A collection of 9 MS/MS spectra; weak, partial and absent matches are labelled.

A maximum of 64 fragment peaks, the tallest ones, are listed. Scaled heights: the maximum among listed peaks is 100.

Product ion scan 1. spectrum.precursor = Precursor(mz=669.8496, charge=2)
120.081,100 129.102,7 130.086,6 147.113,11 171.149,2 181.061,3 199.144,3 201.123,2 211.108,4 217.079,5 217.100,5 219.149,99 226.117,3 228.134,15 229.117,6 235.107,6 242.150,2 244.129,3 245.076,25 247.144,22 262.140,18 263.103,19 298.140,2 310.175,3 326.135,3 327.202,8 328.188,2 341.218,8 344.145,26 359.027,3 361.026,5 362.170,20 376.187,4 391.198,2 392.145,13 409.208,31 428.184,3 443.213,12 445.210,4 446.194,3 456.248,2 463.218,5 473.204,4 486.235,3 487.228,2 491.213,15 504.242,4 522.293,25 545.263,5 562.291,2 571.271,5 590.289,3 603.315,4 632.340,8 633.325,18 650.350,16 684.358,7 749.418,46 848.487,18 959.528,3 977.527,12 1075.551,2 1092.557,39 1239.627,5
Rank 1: VFDEVVQIFDK
ID confidence: 99%
Labelled peaks:
120.081	Imm-F
129.102	y1-H2O
130.086	y1-NH3
147.113	y1
171.149	internal VV-CO
199.144	internal VV
201.123	internal EV-CO
211.108	internal EV-H2O
219.149	a2
228.134	internal VQ
229.117	internal EV
235.107	internal FD-CO
242.150	internal QI
244.129	y2-H2O
245.076	internal DE
247.144	b2
262.140	y2
263.103	internal FD
310.175	internal EVV-H2O
326.135	internal DEV-H2O
327.202	internal VVQ
328.188	internal EVV
341.218	internal VQI
344.145	internal DEV
362.170	b3
376.187	internal IFD
391.198	y3-H2O
392.145	internal FDE
409.208	y3
443.213	internal DEVV
456.248	internal EVVQ
463.218	a4
473.204	b4-H2O
491.213	b4
504.242	internal QIFD
522.293	y4
632.340	y5-H2O
633.325	y5-NH3
650.350	y5
749.418	y6
848.487	y7
959.528	y8-H2O
977.527	y8
1092.557	y9
1239.627	y10

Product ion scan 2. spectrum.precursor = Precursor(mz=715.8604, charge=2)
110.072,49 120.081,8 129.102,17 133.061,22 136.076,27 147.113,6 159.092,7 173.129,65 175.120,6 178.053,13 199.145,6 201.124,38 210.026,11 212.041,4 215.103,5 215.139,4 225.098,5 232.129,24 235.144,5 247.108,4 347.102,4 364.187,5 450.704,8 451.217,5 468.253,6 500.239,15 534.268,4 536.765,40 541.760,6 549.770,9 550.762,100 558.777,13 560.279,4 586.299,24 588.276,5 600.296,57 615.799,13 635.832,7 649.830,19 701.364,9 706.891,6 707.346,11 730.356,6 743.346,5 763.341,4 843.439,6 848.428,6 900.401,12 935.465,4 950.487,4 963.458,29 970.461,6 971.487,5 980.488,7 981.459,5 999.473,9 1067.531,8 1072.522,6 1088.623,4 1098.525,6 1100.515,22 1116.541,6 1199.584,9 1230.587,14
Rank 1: TVYSHLFDHVVN
ID confidence: 99%
Labelled peaks:
110.072	Imm-H
120.081	Imm-F
133.061	y1
136.076	Imm-Y
173.129	a2
199.145	internal VV
201.124	b2
215.103	y2-NH3
225.098	internal SH
232.129	y2
364.187	b3
451.217	b4
468.253	y4
534.268	y9 2+
541.760	b9-H2O 2+
550.762	b9 2+
560.279	a5
588.276	b5
600.296	b10 2+
615.799	y10 2+
649.830	b11 2+
701.364	b6
707.346	precursor-NH3 2+
730.356	y6
843.439	y7
848.428	b7
935.465	a8
963.458	b8
980.488	y8
1067.531	y9
1072.522	a9
1100.515	b9
1199.584	b10
1230.587	y10

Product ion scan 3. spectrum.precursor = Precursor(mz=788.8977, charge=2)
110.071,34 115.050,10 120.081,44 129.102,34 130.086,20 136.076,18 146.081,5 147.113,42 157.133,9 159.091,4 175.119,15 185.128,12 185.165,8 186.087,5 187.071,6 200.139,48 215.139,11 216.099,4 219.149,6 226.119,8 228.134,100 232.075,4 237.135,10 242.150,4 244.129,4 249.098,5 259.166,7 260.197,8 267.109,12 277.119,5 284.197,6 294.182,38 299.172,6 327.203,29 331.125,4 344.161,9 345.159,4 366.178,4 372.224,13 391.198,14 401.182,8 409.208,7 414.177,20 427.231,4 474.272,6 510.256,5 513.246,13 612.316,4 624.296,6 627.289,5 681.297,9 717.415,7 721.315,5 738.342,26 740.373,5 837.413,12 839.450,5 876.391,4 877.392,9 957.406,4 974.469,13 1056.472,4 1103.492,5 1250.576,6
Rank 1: [+43.0058]-ALVFEHVNNTDFK
ID confidence: 99%
Labelled peaks:
110.071	Imm-H
115.050	b1
120.081	Imm-F
129.102	y1-H2O
130.086	y1-NH3
147.113	y1
200.139	a2
216.099	internal NT
228.134	b2
237.135	internal HV
249.098	internal EH-H2O
267.109	internal EH
277.119	internal FE
294.182	y2
327.203	b3
331.125	internal NTD
366.178	internal EHV
391.198	y3-H2O
409.208	y3
414.177	internal FEH
474.272	b4
510.256	y4
513.246	internal VFEH
624.296	y5
721.315	y6-NH3
738.342	y6
740.373	b6
837.413	y7
974.469	y8
1250.576	y10

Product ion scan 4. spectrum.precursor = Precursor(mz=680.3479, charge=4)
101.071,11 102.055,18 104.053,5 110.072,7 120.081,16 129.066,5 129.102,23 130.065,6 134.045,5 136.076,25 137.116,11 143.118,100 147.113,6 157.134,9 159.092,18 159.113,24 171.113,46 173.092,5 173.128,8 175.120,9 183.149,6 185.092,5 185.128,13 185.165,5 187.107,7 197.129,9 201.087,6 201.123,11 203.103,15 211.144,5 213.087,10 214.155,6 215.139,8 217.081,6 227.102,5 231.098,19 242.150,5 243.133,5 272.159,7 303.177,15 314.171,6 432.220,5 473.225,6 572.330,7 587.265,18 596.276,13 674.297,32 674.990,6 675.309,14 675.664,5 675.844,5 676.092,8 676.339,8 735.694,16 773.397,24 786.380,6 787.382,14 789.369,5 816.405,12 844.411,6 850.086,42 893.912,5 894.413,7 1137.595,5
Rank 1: AVTELGRPDAEYWNSQKDLLEQR
ID confidence: 90%
Labelled peaks:
101.071	Imm-Q
102.055	Imm-E
136.076	Imm-Y
143.118	a2
159.092	Imm-W
171.113	b2
173.092	internal AE-CO
173.128	internal VT-CO
175.120	y1
185.092	internal PD-CO
201.087	internal AE
201.123	internal VT
203.103	internal TE-CO
213.087	internal PD
215.139	internal EL-CO
231.098	internal TE
243.133	internal EL
272.159	b3
303.177	y2
432.220	y3
675.844	precursor-H2O 4+
676.092	precursor-NH3 4+
676.339	precursor-NH3 4+ isotope
735.694	y18 3+
816.405	y20 3+
850.086	y21 3+

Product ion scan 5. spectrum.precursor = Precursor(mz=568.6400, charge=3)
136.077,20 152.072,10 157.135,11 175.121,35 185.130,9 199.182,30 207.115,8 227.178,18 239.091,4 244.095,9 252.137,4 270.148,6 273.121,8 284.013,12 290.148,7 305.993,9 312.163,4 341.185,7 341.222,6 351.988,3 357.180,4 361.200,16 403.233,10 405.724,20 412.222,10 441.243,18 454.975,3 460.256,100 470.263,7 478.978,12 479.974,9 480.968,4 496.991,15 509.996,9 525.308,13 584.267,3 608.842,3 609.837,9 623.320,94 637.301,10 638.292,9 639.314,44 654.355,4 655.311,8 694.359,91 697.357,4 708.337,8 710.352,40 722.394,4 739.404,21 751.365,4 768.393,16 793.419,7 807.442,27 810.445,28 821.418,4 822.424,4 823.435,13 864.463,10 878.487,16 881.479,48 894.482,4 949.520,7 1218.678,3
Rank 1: [+42.0106]-IINEATAAAIAYGLDR
ID confidence: 99%
Labelled peaks:
136.077	Imm-Y
157.135	internal AI-CO
175.121	y1
185.130	internal AI
244.095	internal NE
273.121	y2-NH3
290.148	y2
312.163	y5 2+
357.180	internal INE
403.233	y3
460.256	y4
623.320	y5
694.359	y6
807.442	y7
878.487	y8
949.520	y9

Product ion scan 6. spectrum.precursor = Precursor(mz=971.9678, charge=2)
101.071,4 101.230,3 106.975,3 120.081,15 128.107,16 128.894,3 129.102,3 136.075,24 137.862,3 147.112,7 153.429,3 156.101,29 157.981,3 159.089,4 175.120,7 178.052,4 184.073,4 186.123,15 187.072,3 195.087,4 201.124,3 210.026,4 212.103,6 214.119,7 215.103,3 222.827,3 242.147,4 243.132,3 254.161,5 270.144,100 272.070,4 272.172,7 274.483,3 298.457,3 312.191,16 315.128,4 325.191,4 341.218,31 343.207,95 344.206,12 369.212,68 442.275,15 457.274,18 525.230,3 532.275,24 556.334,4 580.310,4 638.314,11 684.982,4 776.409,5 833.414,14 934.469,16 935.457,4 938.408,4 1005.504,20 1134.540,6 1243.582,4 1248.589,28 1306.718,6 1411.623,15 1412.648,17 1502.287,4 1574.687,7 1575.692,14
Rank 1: [+42.0106]-INVYYNEATGGNYVPRA
ID confidence: 99%
Labelled peaks:
128.107	a1
136.075	Imm-Y
156.101	b1
186.123	internal NV-CO
214.119	internal NV
242.147	a2
254.161	internal PR
270.144	b2
315.128	internal NEA
341.218	a3
343.207	y3
369.212	b3
442.275	y4
532.275	b4
776.409	y7
833.414	y8
934.469	y9
938.408	b7
1005.504	y10
1134.540	y11
1248.589	y12

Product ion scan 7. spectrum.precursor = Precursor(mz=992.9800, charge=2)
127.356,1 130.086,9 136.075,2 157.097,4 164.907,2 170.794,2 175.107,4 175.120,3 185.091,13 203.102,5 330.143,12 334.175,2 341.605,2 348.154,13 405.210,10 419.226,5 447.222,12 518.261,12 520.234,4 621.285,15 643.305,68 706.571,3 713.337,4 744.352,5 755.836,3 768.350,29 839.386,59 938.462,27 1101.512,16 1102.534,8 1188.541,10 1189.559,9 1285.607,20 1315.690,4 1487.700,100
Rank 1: [+42.0106]-QGNRTTPSYVAFTDTER
ID confidence: 90%
Labelled peaks:
136.075	Imm-Y
157.097	internal PS-CO
175.107	internal TT-CO
175.120	y1
185.091	internal PS
203.102	internal TT
330.143	internal PSY-H2O
334.175	internal YVA
348.154	internal PSY
405.210	y3
419.226	internal VAFT
447.222	internal PSYV
518.261	internal PSYVA
520.234	y4
621.285	y5
643.305	y11 2+
744.352	y13 2+
768.350	y6
839.386	y7
938.462	y8
1101.512	y9
1188.541	y10
1285.607	y11
1487.700	y13

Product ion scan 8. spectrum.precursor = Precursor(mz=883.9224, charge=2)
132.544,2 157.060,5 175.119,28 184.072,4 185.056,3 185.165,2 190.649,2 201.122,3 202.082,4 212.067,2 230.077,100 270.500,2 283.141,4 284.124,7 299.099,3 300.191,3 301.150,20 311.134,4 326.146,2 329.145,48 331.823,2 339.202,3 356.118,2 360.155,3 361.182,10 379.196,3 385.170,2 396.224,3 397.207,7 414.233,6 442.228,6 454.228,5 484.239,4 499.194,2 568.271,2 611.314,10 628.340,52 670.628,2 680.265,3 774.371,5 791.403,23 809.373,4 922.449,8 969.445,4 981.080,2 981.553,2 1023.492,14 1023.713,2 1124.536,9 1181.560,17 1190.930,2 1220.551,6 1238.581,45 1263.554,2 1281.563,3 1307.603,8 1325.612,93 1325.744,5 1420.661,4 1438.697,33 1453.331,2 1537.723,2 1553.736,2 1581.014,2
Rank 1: NN[+0.9840]VLSGGTTMYPGIADR
ID confidence: 60%
Competing matches: N[+0.9840]NVLSGGTTMYPGIADR [35%]
Localization is not certain.
Labelled peaks, taking the likeliest candidate:
175.119	y1
201.122	internal LS
202.082	a2
212.067	b2-H2O
230.077	b2
300.191	internal VLS
301.150	a3
311.134	b3-H2O
329.145	b3
339.202	internal PGIA
361.182	y3
414.233	a4
442.228	b4
454.228	internal PGIAD
568.271	b6-H2O
611.314	y6-NH3
628.340	y6
774.371	y7-NH3
791.403	y7
922.449	y8
1023.492	y9
1124.536	y10
1181.560	y11
1238.581	y12
1307.603	y13-H2O
1325.612	y13
1438.697	y14

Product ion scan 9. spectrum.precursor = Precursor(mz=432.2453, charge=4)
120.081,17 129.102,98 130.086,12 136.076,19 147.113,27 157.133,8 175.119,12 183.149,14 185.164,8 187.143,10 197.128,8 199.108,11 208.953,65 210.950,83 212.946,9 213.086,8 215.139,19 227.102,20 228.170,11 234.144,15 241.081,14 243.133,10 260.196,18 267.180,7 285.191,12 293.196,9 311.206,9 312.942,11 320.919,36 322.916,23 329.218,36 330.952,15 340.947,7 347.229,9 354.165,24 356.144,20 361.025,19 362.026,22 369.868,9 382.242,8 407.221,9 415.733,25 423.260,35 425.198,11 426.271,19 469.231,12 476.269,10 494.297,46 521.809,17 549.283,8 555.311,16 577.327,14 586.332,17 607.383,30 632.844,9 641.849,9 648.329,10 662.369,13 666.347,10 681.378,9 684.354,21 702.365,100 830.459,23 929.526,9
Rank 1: KTVPEELVKPEELSK
ID confidence: 99%
Labelled peaks:
129.102	y1-H2O
130.086	y1-NH3
147.113	y1
234.144	y2
311.206	b3-H2O
329.218	b3
347.229	y3
356.144	internal PEE
407.221	y7-NH3 2+
415.733	y7 2+
426.271	b4
469.231	internal PEEL
476.269	y4
521.809	y9 2+
555.311	b5
577.327	y10-H2O 2+
586.332	y10 2+
641.849	y11-H2O 2+
666.347	b6-H2O
684.354	b6
702.365	y6
830.459	y7
929.526	y8

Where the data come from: Sample origin: Homo sapiens. These are HCD spectra.